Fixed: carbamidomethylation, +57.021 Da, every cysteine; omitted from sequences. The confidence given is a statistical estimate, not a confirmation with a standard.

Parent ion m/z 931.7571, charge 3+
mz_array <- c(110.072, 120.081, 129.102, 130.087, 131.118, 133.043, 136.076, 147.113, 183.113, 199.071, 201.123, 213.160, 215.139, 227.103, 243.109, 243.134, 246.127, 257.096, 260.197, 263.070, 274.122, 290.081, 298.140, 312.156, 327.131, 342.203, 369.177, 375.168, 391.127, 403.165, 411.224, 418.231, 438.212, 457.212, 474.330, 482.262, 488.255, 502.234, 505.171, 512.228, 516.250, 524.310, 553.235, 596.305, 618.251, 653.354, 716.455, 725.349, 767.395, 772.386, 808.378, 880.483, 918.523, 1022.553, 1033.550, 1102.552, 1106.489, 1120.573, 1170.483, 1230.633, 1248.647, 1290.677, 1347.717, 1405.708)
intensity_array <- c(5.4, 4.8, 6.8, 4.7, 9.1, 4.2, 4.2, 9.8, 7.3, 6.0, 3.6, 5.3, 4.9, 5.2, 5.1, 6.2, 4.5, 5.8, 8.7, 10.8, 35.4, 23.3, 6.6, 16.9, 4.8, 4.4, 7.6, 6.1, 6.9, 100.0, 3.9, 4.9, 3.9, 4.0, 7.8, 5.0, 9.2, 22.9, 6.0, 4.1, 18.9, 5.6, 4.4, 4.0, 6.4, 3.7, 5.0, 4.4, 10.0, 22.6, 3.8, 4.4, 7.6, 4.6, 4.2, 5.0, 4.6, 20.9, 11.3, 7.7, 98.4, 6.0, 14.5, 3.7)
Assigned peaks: 147.113 [y_1]; 260.197 [y_2]; 474.330 [y_4]; 716.455 [y_6]; 918.523 [y_8]; 1033.550 [y_9]; 1120.573 [y_10]; 1290.677 [y_12]; 1405.708 [y_13]; 263.070 [b_2]; 391.127 [b_3]; 505.171 [b_4]; 618.251 [b_5]; 1170.483 [b_11]; 129.102 [y_1-H2O]; 130.087 [y_1-NH3]; 1102.552 [y_10-H2O]; 199.071 [b_2-CH4SO]; 327.131 [b_3-CH4SO]; 1106.489 [b_11-CH4SO]; 110.072 [imm H]
Rank 1: M(+15.99)DQNIASHAADAM(+15.99)DGLSDSDLETLLK, 99%
Modifications: oxidation on M1 and oxidation on M13 | Chemical formula: C113H185N31O47S2 | Monoisotopic mass: 2792.2481 Da | Mass error: +0.5 ppm | Matched intensity: 22% | Cleavages seen: 14 of 25 | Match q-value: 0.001 | Taxon: Spodoptera frugiperda | Observed mass: 2792.249 Da | Order not fixed by the main ion series: M1-D2, A6-D11, A12-M13, G15-L16, S19-D20, L21-E22, T23-L24

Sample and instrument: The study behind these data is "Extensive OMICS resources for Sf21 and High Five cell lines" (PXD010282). The study covers Spodoptera frugiperda and Trichoplusia ni. Sample details: strain: Sf21; material: cells; extract: tryptic peptides, high pH reversed-phase prefractionated; method: MaxQuant Andromeda peak list, HCD FTMS. The digesting enzyme was trypsin. Processing: isotope clusters collapsed and converted to charge 1; other peaks left as measured.